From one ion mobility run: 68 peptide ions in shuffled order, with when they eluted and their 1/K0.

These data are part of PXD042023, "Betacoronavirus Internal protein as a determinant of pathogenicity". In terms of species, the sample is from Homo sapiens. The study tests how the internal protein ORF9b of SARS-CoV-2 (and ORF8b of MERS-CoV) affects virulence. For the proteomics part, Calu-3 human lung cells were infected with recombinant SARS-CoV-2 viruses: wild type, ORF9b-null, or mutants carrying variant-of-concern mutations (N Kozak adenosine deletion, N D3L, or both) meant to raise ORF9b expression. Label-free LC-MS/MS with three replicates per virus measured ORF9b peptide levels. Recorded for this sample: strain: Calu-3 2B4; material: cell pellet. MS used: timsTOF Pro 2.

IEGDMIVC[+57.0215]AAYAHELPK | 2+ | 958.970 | 38.8 min | 1.196
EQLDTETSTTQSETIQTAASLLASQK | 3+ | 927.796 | 44.6 min | 1.139
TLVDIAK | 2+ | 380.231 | 23.7 min | 0.757
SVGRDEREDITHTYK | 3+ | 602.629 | 13.0 min | 0.842
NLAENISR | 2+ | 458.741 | 16.7 min | 0.810
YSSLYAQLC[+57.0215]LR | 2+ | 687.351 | 38.9 min | 1.003
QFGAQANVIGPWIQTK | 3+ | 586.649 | 42.8 min | 0.890
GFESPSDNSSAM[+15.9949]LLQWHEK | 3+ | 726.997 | 36.1 min | 0.915
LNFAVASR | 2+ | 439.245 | 25.5 min | 0.791
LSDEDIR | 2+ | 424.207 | 21.1 min | 0.779
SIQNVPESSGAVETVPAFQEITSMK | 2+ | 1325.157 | 46.0 min | 1.343
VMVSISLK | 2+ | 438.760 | 33.4 min | 0.797
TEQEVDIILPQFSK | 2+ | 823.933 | 44.4 min | 1.076
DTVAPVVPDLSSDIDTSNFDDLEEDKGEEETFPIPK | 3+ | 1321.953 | 50.9 min | 1.202
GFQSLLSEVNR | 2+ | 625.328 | 39.7 min | 0.954
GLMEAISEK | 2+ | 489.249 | 28.5 min | 0.825
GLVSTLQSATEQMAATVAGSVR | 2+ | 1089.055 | 53.7 min | 1.239
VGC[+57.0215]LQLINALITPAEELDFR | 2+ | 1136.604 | 55.9 min | 1.268
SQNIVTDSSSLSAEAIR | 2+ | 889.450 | 35.0 min | 1.105
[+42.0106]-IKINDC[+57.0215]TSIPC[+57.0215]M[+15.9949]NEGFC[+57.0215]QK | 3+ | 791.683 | 37.7 min | 0.958
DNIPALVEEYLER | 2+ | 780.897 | 51.9 min | 1.036
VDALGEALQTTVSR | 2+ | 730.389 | 38.2 min | 1.015
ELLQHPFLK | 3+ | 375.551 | 29.1 min | 0.753
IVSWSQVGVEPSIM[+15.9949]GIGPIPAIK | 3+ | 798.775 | 50.5 min | 1.024
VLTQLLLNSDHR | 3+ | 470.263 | 33.2 min | 0.797
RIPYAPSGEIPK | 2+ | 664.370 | 25.7 min | 0.967
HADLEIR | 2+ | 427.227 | 12.9 min | 0.802
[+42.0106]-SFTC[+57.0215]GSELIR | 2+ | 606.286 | 19.4 min | 0.878
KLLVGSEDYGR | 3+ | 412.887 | 20.2 min | 0.743
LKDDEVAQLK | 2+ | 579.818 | 17.6 min | 0.916
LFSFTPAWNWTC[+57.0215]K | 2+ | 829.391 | 49.5 min | 1.074
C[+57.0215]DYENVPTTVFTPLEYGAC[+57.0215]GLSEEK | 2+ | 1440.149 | 49.1 min | 1.412
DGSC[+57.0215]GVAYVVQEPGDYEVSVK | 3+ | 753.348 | 40.4 min | 0.979
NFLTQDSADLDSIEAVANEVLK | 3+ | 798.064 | 55.8 min | 1.037
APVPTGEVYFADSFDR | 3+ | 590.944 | 42.2 min | 0.888
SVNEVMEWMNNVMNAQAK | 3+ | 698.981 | 51.7 min | 0.917
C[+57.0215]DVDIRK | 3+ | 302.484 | 9.5 min | 0.665
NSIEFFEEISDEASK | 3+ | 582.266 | 49.6 min | 0.830
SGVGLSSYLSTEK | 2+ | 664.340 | 33.5 min | 0.967
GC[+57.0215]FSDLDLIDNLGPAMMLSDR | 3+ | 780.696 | 54.8 min | 0.928
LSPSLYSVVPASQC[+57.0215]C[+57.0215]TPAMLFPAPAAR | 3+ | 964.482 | 50.3 min | 1.054
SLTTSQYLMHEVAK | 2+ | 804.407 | 30.1 min | 1.085
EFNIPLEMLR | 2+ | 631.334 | 48.1 min | 0.924
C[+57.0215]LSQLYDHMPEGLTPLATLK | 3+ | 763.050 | 46.0 min | 1.029
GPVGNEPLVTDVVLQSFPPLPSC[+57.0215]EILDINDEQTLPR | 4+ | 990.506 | 56.6 min | 0.983
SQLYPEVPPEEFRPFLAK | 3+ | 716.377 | 44.3 min | 0.939
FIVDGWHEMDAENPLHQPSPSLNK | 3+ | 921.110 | 41.0 min | 1.032
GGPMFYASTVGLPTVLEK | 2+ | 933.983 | 48.0 min | 1.171
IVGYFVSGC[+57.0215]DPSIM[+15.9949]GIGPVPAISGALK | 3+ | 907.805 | 51.0 min | 1.015
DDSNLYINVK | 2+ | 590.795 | 31.3 min | 0.914
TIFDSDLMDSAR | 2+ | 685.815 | 40.1 min | 1.028
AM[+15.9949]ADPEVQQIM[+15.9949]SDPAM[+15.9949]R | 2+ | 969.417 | 25.4 min | 1.119
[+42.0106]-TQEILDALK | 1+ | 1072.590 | 47.4 min | 1.225
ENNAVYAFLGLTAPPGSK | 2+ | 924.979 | 48.7 min | 1.157
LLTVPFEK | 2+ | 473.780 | 36.7 min | 0.820
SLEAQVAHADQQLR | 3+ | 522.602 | 26.3 min | 0.810
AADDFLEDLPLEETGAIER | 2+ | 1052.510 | 50.5 min | 1.207
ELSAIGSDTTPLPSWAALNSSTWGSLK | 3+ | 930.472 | 52.2 min | 1.170
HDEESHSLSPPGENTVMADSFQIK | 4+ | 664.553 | 36.6 min | 0.990
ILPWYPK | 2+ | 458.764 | 36.7 min | 0.800
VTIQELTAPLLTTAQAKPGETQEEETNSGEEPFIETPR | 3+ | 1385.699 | 49.0 min | 1.238
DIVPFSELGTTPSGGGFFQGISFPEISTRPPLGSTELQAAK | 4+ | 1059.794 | 54.6 min | 1.174
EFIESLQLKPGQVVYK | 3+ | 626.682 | 39.8 min | 0.885
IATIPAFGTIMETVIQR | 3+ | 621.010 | 53.8 min | 0.940
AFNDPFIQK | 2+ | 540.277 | 34.4 min | 0.849
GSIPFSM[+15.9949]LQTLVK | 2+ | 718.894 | 48.9 min | 1.040
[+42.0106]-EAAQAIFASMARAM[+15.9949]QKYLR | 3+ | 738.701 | 43.9 min | 1.004
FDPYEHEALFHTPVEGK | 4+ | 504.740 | 34.1 min | 0.835